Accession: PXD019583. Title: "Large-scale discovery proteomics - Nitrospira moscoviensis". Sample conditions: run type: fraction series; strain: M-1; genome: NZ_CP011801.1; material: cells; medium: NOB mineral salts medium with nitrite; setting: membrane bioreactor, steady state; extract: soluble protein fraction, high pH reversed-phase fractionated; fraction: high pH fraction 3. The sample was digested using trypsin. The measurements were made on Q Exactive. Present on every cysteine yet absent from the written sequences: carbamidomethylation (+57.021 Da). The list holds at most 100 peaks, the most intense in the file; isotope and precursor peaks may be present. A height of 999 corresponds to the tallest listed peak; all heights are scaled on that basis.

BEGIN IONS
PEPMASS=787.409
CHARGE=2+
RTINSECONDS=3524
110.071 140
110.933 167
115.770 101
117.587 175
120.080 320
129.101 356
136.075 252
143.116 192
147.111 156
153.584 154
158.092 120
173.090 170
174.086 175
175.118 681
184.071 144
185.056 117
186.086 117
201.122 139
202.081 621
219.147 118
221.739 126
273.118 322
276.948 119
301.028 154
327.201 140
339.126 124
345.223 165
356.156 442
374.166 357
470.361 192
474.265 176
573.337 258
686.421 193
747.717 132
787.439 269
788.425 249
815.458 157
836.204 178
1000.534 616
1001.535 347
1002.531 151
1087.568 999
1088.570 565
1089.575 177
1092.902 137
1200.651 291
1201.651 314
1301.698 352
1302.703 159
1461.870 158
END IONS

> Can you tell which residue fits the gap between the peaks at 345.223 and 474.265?
For a gap of 129.042, the match is glutamate (E), with residue mass 129.043.

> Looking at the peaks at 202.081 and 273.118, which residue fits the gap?
Observed 71.037, residue mass 71.037, matched to alanine (A).

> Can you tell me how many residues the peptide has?
The peptide has 15 residues.

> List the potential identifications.
NSATLSGQEIVEAVR, probability 99%

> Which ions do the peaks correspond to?
175.12 (y1), 345.22 (y3), 474.27 (y4), 573.34 (y5), 686.42 (y6), 815.46 (y7), 1000.53 (y9), 1087.57 (y10), 1200.65 (y11), 1301.70 (y12), 202.08 (b2), 273.12 (b3), 374.17 (b4), 158.09 (y1-NH3), 184.07 (b2-H2O), 185.06 (b2-NH3), 356.16 (b4-H2O), 174.09 (a2), 173.09 (int. AT), 186.09 (int. GQ), 201.12 (int. LS), 1001.54 (y9 iso1), 1002.53 (y9 iso2), 1088.57 (y10 iso1), 1089.58 (y10 iso2), 1201.65 (y11 iso1), 1302.70 (y12 iso1)

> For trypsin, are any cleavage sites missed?
There are none.

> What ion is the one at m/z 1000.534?
That's y9 at m/z 1000.534, in other words the last 9 residues (GQEIVEAVR), charge 1+.